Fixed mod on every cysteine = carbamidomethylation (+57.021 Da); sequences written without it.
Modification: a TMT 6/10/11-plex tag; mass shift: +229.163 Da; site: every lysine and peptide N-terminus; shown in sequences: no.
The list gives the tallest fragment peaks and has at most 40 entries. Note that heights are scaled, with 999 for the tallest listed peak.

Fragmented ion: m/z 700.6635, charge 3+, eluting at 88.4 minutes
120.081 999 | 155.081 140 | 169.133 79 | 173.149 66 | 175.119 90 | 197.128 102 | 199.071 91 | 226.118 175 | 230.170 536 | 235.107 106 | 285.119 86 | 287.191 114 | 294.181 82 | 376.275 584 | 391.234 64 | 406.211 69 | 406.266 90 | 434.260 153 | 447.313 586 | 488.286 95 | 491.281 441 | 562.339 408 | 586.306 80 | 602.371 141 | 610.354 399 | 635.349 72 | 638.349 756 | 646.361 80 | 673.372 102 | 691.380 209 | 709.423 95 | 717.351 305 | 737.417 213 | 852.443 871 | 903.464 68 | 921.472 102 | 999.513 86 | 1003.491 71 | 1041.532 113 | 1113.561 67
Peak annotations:
376.275  y1
447.313  y2
562.339  y3
691.380  y4
287.191  b1
434.260  b2
491.281  b3
638.349  b4
737.417  b5
852.443  b6
999.513  b7
1113.561  b8
673.372  y4-H2O
1003.491  y7-H3PO4
406.266  a2
610.354  a4
709.423  a5
120.081  imm F
230.170  intact tag
Interpretation: GFGFVDFNS[Phospho]EEDAK
Est. probability: 99%
Chemical formula: C86[13C]8H137N18[15N]2O32P | Share of listed intensity explained: 75% | Backbone bonds with an ion: 12 of 13 | From protein: Nucleolin (NCL, P19338) | Residues: 611-624 | Species: Homo sapiens

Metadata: Source organism: Homo sapiens. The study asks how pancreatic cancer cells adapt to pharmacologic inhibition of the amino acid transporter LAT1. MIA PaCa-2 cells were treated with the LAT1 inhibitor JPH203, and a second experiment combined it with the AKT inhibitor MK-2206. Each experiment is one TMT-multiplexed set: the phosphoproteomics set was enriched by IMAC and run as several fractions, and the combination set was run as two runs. The protein sample was treated with trypsin for digestion. Instrument = Q Exactive.